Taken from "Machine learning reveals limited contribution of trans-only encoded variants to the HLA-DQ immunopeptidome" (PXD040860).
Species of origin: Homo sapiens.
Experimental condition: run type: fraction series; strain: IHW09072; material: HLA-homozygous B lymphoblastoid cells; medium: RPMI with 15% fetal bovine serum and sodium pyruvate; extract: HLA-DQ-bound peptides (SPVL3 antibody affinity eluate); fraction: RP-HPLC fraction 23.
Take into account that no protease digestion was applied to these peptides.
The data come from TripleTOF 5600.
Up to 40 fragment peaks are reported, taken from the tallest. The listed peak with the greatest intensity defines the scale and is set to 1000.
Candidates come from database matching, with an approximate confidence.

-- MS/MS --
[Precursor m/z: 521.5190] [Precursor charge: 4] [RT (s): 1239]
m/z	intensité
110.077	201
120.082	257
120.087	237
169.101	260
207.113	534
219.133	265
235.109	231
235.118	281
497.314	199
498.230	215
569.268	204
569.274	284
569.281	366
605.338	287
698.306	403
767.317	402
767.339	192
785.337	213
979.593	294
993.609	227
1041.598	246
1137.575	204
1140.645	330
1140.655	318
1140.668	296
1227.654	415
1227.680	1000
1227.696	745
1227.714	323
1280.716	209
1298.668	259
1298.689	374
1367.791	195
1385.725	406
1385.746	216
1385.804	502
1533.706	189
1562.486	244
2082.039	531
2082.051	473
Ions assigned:
- y9, 1140.66
- y10, 1227.68
- y12, 1385.75
- b5, 569.27
- b6, 698.31
- b7, 785.34
- y10-H2O^2, 605.34
- y11-H2O, 1280.72
- b7-H2O, 767.34
- PVWD internal, 498.23
- imm(F), 120.08
Proposed peptide: APVWDESASFLIRKPHTE, 0.90
Chemical formula: C95H143N25O28
Precursor mass error: -3.1 ppm
Explained intensity: 28%
Backbone bonds with an ion: 5 of 17
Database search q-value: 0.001
Protein match: Extended synaptotagmin-1 (ESYT1, Q9BSJ8)
Precursor neutral mass: 2082.047 Da
Order not fixed by the main ion series: A1-D5, F10-E18